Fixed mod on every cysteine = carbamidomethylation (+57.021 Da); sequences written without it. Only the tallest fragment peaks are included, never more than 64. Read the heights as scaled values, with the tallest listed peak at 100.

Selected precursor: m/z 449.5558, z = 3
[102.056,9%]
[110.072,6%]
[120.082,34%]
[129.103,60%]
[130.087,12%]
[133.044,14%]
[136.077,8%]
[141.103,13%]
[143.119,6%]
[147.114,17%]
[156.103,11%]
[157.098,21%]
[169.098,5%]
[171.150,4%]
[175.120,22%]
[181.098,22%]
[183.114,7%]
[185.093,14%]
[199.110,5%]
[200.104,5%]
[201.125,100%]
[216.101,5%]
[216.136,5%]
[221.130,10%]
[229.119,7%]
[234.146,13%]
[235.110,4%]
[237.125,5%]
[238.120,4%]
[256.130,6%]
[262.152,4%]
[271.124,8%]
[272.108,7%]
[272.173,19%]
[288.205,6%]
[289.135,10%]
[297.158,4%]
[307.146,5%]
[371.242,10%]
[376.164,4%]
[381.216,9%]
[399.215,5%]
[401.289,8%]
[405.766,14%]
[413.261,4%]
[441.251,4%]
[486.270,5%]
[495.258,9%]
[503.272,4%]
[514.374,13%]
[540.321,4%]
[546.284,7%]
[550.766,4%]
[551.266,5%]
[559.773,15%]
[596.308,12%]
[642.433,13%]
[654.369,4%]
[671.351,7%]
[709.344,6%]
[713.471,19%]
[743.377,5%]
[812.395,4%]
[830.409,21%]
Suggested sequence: DICKSFTNFSK (99%)
Chemical formula: C59H91N15O19S
Explained intensity: 48%
Backbone bonds with an ion: 8 of 10
Source protein: Cytochrome P450 2C8 (CYP2C8, P10632)
Residues: 49-59
Residues whose order the peaks leave open: D1-I2, C3-K4
Fragment annotation:
120.082  imm F
129.103  y1-H2O
130.087  y1-NH3
133.044  imm C(cam)
147.114  y1
201.125  a2
216.136  y2-H2O
229.119  b2
234.146  y2
376.164  int. CKS
381.216  y3
495.258  y4
550.766  y9-H2O++
551.266  y9-H2O++ isotope
559.773  y9++
596.308  y5
743.377  y6
812.395  y7-H2O
830.409  y7

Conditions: Sampled organism(s): Homo sapiens. Sample conditions: method: Q Exactive, LC-MS/MS. Proteins were cut into peptides with trypsin. Precursors were fragmented using HCD.